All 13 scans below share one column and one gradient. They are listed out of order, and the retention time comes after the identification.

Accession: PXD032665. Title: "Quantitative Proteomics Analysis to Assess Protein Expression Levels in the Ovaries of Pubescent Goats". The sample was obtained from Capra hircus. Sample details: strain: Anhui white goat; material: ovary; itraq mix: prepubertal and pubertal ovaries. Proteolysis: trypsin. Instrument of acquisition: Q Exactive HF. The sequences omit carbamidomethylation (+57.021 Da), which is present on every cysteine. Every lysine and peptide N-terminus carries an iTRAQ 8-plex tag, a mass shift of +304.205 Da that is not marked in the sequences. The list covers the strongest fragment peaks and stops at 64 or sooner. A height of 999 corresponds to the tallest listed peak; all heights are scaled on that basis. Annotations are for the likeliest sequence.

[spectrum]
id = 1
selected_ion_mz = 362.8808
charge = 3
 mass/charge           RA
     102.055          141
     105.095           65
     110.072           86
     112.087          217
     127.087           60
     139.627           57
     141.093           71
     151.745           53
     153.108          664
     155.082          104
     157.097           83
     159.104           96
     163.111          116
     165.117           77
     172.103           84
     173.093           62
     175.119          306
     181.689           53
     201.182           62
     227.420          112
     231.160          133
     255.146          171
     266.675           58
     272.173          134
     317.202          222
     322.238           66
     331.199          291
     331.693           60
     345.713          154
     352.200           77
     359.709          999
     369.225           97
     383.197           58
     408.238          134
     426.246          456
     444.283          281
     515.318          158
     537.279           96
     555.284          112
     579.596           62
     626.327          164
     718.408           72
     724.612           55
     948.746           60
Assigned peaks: 175.119 is y1, 272.173 is y2, 369.225 is y3, 426.246 is y4, 555.284 is y5, 626.327 is y6, 231.160 is b1++, 266.675 is b2++, 331.199 is b3++, 718.408 is b4, 359.709 is b4++, 408.238 is b5++, 255.146 is y2-NH3, 352.200 is y3-NH3, 537.279 is y5-H2O, 515.318 is b2-NH3, 127.087 is int GP-CO, 155.082 is int GP, 102.055 is immonium E, 112.087 is immonium R-NH3
Candidates, best first:
1. RAEGPPR: 99%
RT: 15.0 min

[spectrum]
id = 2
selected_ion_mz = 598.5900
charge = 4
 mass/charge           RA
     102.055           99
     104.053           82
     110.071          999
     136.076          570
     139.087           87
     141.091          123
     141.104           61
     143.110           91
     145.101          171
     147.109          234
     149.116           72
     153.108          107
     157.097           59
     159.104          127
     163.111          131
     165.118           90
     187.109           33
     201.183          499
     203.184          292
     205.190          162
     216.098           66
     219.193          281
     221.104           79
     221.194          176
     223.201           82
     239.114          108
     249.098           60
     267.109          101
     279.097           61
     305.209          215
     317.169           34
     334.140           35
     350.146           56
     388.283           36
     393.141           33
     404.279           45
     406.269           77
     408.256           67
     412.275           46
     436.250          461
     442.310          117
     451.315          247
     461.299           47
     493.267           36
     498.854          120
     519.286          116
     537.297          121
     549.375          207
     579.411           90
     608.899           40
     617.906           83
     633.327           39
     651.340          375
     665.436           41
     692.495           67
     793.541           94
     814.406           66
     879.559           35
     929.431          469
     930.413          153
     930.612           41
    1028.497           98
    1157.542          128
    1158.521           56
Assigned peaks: 451.315 is y1, 442.310 is y2++, 498.854 is y3++, 549.375 is y4++, 617.906 is y5++, 412.275 is y5+++, 436.250 is b1, 537.297 is b2, 651.340 is b3, 814.406 is b4, 929.431 is b5, 1028.497 is b6, 1157.542 is b7, 608.899 is y5-H2O++, 519.286 is b2-H2O, 633.327 is b3-H2O, 408.256 is a1, 216.098 is int TN, 221.104 is int HT-H2O, 239.114 is int HT, 249.098 is int EH-H2O, 267.109 is int EH, 279.097 is int YD, 393.141 is int NYD, 102.055 is immonium E, 104.053 is immonium M, 110.071 is immonium H, 136.076 is immonium Y, 305.209 is whole tag
Candidates, best first:
1. MTNYDVEHTIKK: 99%
RT: 32.2 min

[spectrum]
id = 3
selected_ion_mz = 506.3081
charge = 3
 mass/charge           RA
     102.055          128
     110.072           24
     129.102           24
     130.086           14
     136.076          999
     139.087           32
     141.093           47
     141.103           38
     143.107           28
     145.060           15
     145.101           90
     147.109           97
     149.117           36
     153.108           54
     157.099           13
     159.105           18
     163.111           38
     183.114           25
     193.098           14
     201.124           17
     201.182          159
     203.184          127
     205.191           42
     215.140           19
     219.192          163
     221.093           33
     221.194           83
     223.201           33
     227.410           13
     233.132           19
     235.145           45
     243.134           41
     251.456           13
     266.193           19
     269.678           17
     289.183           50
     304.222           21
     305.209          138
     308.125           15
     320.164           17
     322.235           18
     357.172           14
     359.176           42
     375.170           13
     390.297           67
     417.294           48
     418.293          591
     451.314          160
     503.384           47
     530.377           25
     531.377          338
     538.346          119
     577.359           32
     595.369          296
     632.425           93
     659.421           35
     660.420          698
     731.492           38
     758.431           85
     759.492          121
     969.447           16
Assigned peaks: 451.314 is y1, 538.346 is y2, 269.678 is y2++, 595.369 is y3, 758.431 is y4, 418.293 is b1, 531.377 is b2, 660.420 is b3, 759.492 is b4, 577.359 is y3-H2O, 289.183 is y3-H2O++, 390.297 is a1, 503.384 is a2, 632.425 is a3, 731.492 is a4, 145.060 is int GS, 193.098 is int YG-CO, 215.140 is int LE-CO, 221.093 is int YG, 243.134 is int LE, 102.055 is immonium E, 136.076 is immonium Y, 305.209 is whole tag
Candidates, best first:
1. LLEVYGSK: 99%
RT: 44.4 min

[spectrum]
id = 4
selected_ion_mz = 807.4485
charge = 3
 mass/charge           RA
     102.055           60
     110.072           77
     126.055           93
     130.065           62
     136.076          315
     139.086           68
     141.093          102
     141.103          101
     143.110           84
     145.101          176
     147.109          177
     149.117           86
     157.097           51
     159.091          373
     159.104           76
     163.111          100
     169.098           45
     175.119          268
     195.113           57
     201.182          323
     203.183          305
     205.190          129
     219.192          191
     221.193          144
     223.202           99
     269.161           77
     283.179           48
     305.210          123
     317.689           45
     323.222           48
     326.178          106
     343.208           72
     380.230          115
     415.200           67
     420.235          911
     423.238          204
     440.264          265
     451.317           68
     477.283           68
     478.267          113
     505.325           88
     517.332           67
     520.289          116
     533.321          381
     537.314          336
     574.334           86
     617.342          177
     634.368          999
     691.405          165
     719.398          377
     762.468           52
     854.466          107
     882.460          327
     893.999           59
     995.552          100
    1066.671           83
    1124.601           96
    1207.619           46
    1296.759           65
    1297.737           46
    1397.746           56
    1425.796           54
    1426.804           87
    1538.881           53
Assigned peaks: 175.119 is y1, 343.208 is y3, 440.264 is y4, 537.314 is y5, 269.161 is y5++, 634.368 is y6, 317.689 is y6++, 1066.671 is y7, 1296.759 is y9, 1425.796 is y10, 1538.881 is y11, 420.235 is b1, 533.321 is b2, 719.398 is b3, 882.460 is b4, 995.552 is b5, 1124.601 is b6, 893.999 is b9++, 326.178 is y3-NH3, 423.238 is y4-NH3, 520.289 is y5-NH3, 617.342 is y6-NH3, 1207.619 is b7-H2O, 505.325 is a2, 691.405 is a3, 854.466 is a4, 141.103 is int PA-CO, 169.098 is int PA, 195.113 is int PP, 102.055 is immonium E, 136.076 is immonium Y, 159.091 is immonium W, 305.210 is whole tag, 1426.804 is y10 isotope
Candidates, best first:
1. DLWYLETEKPPPPAR: 99%
RT: 43.6 min

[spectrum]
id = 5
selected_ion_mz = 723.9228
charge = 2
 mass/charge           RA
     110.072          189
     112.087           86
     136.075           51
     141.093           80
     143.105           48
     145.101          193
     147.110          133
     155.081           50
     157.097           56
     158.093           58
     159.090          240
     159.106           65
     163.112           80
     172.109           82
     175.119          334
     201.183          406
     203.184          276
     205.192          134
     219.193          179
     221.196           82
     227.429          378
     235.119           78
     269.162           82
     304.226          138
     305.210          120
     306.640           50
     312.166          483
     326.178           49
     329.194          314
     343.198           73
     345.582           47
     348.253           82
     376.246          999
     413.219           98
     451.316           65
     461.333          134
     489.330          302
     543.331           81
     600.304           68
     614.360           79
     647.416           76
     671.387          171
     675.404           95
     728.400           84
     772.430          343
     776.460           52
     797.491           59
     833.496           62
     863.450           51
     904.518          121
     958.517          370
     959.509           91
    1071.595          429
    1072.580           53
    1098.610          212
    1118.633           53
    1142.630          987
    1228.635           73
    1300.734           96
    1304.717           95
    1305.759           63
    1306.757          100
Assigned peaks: 175.119 is y1, 329.194 is y3, 543.331 is y5, 614.360 is y6, 671.387 is y7, 772.430 is y8, 958.517 is y9, 1071.595 is y10, 376.246 is b1, 489.330 is b2, 675.404 is b3, 776.460 is b4, 833.496 is b5, 904.518 is b6, 1118.633 is b8, 158.093 is y1-NH3, 312.166 is y3-NH3, 413.219 is y4-NH3, 348.253 is a1, 461.333 is a2, 647.416 is a3, 155.081 is int PG, 343.198 is int TGAL, 112.087 is immonium R-NH3, 159.090 is immonium W, 305.210 is whole tag
Candidates, best first:
1. ALWTGALTPGR: 99%
RT: 45.6 min

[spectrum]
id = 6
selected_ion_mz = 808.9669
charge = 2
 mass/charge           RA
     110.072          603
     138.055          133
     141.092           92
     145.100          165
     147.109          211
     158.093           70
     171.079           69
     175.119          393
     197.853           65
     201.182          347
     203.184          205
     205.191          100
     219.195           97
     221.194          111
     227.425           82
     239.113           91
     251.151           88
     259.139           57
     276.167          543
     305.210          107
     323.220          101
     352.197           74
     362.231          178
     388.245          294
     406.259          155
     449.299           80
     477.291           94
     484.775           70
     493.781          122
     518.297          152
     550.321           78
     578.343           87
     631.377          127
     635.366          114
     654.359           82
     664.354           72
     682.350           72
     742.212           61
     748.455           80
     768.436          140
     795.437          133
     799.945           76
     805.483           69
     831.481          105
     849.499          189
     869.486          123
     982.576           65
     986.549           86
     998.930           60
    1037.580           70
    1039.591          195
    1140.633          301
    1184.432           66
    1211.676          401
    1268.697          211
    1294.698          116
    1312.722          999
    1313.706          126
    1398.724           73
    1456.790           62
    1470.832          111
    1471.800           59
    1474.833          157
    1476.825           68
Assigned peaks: 175.119 is y1, 276.167 is y2, 518.297 is y4, 631.377 is y5, 768.436 is y6, 869.486 is y7, 982.576 is y8, 1039.591 is y9, 1140.633 is y10, 1211.676 is y11, 406.259 is b1, 477.291 is b2, 578.343 is b3, 635.366 is b4, 748.455 is b5, 849.499 is b6, 986.549 is b7, 493.781 is b7++, 550.321 is b8++, 158.093 is y1-NH3, 259.139 is y2-NH3, 831.481 is b6-H2O, 484.775 is b7-H2O++, 449.299 is a2, 239.113 is int TH, 251.151 is int HI, 352.197 is int LTH, 110.072 is immonium H, 305.210 is whole tag
Candidates, best first:
1. TATGLTHIIETR: 99%
RT: 37.7 min

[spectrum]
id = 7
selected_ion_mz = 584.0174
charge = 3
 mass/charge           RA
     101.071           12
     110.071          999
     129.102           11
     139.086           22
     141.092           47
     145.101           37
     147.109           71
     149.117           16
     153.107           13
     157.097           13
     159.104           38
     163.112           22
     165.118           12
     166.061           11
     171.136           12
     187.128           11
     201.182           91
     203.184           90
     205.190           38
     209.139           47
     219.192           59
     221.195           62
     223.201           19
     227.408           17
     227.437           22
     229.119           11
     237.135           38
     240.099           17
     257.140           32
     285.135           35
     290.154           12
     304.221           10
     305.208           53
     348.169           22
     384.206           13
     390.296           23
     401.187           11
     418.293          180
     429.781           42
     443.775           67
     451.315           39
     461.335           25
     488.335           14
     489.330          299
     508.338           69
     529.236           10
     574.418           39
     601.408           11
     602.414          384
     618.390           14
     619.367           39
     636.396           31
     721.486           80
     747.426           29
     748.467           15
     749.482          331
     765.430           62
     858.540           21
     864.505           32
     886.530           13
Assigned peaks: 451.315 is y1, 508.338 is y2, 636.396 is y3, 765.430 is y4, 864.505 is y5, 418.293 is b1, 489.330 is b2, 602.414 is b3, 749.482 is b4, 886.530 is b5, 443.775 is b5++, 619.367 is y3-NH3, 747.426 is y4-H2O, 390.296 is a1, 461.335 is a2, 574.418 is a3, 721.486 is a4, 858.540 is a5, 209.139 is int HV-CO, 229.119 is int VE, 237.135 is int HV, 257.140 is int FH-CO, 285.135 is int FH, 101.071 is immonium Q, 110.071 is immonium H
Candidates, best first:
1. LALFHVEQGK: 99%
RT: 44.3 min

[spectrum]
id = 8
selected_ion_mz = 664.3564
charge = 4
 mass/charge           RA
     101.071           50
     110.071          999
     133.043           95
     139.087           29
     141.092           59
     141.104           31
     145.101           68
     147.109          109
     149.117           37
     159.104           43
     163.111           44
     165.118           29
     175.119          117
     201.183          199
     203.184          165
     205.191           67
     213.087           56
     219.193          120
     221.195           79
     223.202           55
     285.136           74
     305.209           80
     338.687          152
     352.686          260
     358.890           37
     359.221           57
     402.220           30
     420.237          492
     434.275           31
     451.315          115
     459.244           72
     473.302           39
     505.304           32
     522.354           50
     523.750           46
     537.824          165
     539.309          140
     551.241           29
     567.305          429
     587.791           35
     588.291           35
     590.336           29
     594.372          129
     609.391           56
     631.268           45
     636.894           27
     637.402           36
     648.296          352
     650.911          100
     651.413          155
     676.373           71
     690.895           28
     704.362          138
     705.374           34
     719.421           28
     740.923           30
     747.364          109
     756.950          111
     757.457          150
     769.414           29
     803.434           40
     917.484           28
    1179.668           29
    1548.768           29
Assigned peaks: 175.119 is y1, 551.241 is y4, 648.296 is y5, 747.364 is y6, 1179.668 is y7, 590.336 is y7++, 740.923 is y10++, 420.237 is b1, 567.305 is b2, 704.362 is b3, 352.686 is b3++, 803.434 is b4, 402.220 is b4++, 917.484 is b5, 459.244 is b5++, 587.791 is b7++, 631.268 is y5-NH3, 539.309 is a2, 676.373 is a3, 285.136 is int FH, 101.071 is immonium Q, 110.071 is immonium H, 588.291 is b7++ isotope
Candidates, best first:
1. DFHVNEQTTVKVPMMNR: 99%
RT: 38.0 min

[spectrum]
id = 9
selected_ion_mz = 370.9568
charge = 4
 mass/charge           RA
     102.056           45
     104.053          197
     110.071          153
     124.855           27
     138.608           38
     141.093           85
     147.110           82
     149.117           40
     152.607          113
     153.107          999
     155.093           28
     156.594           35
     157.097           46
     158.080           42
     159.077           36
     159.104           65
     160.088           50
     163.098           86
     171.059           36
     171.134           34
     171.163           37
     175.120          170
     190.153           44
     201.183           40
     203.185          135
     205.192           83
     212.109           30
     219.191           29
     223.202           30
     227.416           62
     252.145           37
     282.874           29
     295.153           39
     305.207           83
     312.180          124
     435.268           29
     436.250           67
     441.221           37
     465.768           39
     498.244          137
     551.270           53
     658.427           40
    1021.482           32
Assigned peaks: 175.120 is y1, 312.180 is y2, 156.594 is y2++, 441.221 is y3, 498.244 is y4, 465.768 is y5++, 436.250 is b1, 551.270 is b2, 295.153 is y2-NH3, 212.109 is y3-H2O++, 102.056 is immonium E, 104.053 is immonium M, 110.071 is immonium H
Candidates, best first:
1. MDKGEHR: 99%
RT: 17.2 min

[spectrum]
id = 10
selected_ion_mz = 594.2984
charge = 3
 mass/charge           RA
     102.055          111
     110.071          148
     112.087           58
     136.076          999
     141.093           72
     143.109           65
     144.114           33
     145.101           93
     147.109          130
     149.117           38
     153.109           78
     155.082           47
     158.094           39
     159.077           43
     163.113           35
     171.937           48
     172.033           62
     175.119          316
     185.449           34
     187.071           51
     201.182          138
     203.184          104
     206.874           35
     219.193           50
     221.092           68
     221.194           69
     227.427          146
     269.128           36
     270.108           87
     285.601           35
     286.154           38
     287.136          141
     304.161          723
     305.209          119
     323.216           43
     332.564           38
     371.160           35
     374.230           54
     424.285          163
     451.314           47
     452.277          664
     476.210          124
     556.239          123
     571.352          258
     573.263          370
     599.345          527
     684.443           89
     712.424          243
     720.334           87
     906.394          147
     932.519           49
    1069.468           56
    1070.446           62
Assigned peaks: 175.119 is y1, 304.161 is y2, 476.210 is y4, 573.263 is y5, 287.136 is y5++, 720.334 is y6, 906.394 is y8, 1069.468 is y9, 452.277 is b1, 599.345 is b2, 712.424 is b3, 932.519 is b5, 158.094 is y1-NH3, 286.154 is y2-H2O, 556.239 is y5-NH3, 424.285 is a1, 571.352 is a2, 684.443 is a3, 155.082 is int PG, 159.077 is int GE-CO, 187.071 is int GE, 221.092 is int YG, 270.108 is int PGD, 102.055 is immonium E, 112.087 is immonium R-NH3, 136.076 is immonium Y
Candidates, best first:
1. FFLYGEFPGDER: 99%
RT: 55.8 min

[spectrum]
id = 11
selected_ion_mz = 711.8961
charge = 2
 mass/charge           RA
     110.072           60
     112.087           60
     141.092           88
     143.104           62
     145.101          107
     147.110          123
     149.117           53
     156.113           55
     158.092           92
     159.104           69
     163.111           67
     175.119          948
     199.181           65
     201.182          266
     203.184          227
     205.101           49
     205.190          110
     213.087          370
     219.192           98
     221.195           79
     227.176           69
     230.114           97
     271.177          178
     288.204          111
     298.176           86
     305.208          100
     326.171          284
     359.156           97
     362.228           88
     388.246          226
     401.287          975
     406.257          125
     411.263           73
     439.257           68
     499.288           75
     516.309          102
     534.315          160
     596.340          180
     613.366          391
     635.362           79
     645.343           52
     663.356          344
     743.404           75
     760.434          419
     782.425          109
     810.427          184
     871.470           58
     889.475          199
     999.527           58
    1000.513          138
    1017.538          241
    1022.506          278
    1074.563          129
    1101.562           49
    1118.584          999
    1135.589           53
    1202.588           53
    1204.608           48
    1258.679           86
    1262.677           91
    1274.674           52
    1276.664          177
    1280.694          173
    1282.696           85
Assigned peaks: 175.119 is y1, 288.204 is y2, 401.287 is y3, 516.309 is y4, 613.366 is y5, 760.434 is y6, 889.475 is y7, 1017.538 is y8, 406.257 is b1, 534.315 is b2, 663.356 is b3, 810.427 is b4, 1022.506 is b6, 1135.589 is b7, 158.092 is y1-NH3, 271.177 is y2-NH3, 499.288 is y4-NH3, 596.340 is y5-NH3, 298.176 is y5-H2O++, 743.404 is y6-NH3, 871.470 is y7-H2O, 999.527 is y8-H2O, 1000.513 is y8-NH3, 645.343 is b3-H2O, 1118.584 is b7-NH3, 635.362 is a3, 199.181 is int IL-CO, 213.087 is int PD, 227.176 is int IL, 326.171 is int PDI, 439.257 is int PDIL, 112.087 is immonium R-NH3
Candidates, best first:
1. TQEFPDILR: 99%
RT: 45.9 min

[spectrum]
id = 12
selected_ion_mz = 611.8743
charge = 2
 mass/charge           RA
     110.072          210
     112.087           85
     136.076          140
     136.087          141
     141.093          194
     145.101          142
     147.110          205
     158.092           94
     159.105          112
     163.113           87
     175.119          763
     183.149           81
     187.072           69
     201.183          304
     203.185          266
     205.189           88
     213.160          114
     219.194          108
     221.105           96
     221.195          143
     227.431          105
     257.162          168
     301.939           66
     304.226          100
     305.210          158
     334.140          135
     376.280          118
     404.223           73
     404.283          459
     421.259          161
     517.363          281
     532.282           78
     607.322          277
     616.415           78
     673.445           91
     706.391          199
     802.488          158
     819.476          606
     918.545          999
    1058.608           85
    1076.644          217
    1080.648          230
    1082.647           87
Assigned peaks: 175.119 is y1, 421.259 is y3, 607.322 is y5, 706.391 is y6, 819.476 is y7, 404.283 is b1, 517.363 is b2, 673.445 is b4, 802.488 is b5, 158.092 is y1-NH3, 257.162 is y2-NH3, 404.223 is y3-NH3, 532.282 is y4-H2O, 376.280 is a1, 187.072 is int GE, 213.160 is int LV, 334.140 is int GEF, 112.087 is immonium R-NH3
Candidates, best first:
1. VLVGEFVR: 99%
RT: 47.4 min

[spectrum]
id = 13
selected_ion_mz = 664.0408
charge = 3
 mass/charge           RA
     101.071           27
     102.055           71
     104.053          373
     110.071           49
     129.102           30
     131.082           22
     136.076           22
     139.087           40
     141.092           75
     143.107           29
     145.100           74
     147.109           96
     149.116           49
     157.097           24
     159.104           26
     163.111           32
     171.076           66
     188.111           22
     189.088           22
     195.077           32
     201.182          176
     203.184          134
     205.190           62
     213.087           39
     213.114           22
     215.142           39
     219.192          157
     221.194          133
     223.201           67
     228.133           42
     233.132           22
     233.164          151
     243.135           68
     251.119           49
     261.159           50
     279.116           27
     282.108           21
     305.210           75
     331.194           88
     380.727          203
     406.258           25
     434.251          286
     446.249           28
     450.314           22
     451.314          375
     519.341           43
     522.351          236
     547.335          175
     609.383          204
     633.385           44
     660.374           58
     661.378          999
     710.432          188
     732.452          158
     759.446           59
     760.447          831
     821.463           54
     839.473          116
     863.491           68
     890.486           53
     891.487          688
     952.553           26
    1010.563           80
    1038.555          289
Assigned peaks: 451.314 is y1, 522.351 is y2, 609.383 is y3, 710.432 is y4, 839.473 is y5, 952.553 is y6, 434.251 is b1, 547.335 is b2, 661.378 is b3, 760.447 is b4, 891.487 is b5, 1038.555 is b6, 821.463 is y5-H2O, 406.258 is a1, 519.341 is a2, 633.385 is a3, 732.452 is a4, 863.491 is a5, 1010.563 is a6, 171.076 is int TS-H2O, 189.088 is int TS, 228.133 is int LN, 233.164 is int FI-CO, 243.135 is int IE, 251.119 is int MF-CO, 261.159 is int FI, 279.116 is int MF, 102.055 is immonium E, 104.053 is immonium M, 305.210 is whole tag
Candidates, best first:
1. ELNVMFIETSAK: 99%
RT: 50.9 min